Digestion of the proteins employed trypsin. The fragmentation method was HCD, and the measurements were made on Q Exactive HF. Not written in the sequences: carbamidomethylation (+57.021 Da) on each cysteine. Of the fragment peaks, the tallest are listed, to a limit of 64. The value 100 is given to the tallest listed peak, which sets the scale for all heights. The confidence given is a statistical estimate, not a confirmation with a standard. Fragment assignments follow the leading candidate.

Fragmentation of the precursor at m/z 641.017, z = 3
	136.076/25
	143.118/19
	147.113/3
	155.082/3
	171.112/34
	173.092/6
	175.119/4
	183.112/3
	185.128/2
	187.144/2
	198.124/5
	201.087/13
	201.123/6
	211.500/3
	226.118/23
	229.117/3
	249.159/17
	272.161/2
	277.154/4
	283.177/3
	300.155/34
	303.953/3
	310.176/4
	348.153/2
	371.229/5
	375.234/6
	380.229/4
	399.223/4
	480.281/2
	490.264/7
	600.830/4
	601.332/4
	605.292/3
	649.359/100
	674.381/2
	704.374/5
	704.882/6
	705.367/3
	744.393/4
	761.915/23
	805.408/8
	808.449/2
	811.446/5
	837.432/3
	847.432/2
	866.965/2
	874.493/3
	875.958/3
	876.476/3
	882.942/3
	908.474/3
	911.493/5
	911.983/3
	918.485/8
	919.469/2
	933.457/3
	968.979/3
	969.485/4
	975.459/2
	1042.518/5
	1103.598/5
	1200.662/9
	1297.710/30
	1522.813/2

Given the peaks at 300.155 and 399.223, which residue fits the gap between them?
The interval measures 99.068 and matches valine (V), residue mass 99.068.

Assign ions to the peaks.
a2 at 143.118 | PG internal at 155.082 | b2 at 171.112 | AE-CO internal at 173.092 | y1 at 175.119 | TV-H2O internal at 183.112 | PQ-CO internal at 198.124 | AE internal at 201.087 | TV internal at 201.123 | PQ internal at 226.118 | EV internal at 229.117 | a3 at 272.161 | PGK internal at 283.177 | b3 at 300.155 | a4 at 371.229 | y3 at 375.234 | PPGK internal at 380.229 | b4 at 399.223 | y4 at 490.264 | y11++ at 600.830 | y11++ isotope at 601.332 | y5 at 605.292 | y12++ at 649.359 | b7-NH3 at 704.374 | y13-NH3++ at 704.882 | y14++ at 761.915 | y7 at 805.408 | y15++ at 811.446 | y16-H2O++ at 866.965 | y16++ at 875.958 | y17++ at 911.493 | y8 at 918.485 | y10 at 1103.598 | y11 at 1200.662 | y12 at 1297.710 | y14 at 1522.813

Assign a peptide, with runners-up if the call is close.
VAEVPQPPGKITVDDVTR (almost certain, 99%)

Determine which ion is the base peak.
m/z 649.359 is identified as y12++, representing the last 12 residues (PPGKITVDDVTR), charge 2+.